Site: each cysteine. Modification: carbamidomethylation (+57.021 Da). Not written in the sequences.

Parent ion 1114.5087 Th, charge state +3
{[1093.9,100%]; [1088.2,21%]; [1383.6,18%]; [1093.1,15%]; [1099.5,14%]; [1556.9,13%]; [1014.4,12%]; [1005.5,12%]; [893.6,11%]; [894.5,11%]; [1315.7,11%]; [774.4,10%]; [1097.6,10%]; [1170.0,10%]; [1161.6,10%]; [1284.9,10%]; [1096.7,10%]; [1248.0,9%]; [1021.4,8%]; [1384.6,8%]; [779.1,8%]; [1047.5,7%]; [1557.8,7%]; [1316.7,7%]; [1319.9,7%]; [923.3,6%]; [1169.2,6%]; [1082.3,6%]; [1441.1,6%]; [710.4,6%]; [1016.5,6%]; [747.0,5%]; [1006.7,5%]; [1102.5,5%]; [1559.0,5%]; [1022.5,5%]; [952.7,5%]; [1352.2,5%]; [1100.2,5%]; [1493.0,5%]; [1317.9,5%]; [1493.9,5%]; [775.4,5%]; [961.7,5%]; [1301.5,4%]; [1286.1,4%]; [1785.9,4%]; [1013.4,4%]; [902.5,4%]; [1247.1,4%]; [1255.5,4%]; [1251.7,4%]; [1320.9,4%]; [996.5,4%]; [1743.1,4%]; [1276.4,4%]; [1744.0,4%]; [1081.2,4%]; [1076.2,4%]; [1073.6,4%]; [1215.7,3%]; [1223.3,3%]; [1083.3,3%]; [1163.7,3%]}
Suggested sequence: unidentified
Precursor neutral mass: 3340.504 Da

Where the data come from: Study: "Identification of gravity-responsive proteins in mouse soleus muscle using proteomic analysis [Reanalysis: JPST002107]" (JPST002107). Organism: Mus musculus. Proteomic study of mouse soleus muscle under altered gravity (spaceflight, hypergravity and hindlimb unloading) to find gravity-responsive proteins linked to muscle and bone loss. Muscles from male C57BL/6J mice were analysed against matched controls, and soluble and insoluble protein fractions appear to have been measured separately. Sample conditions: strain: C57BL/6J; material: soleus muscle; treatment: hypergravity. The proteins underwent trypsin digestion. These spectra were measured on LTQ Orbitrap Elite. MS2 resolution: low (0.5 m/z tolerance).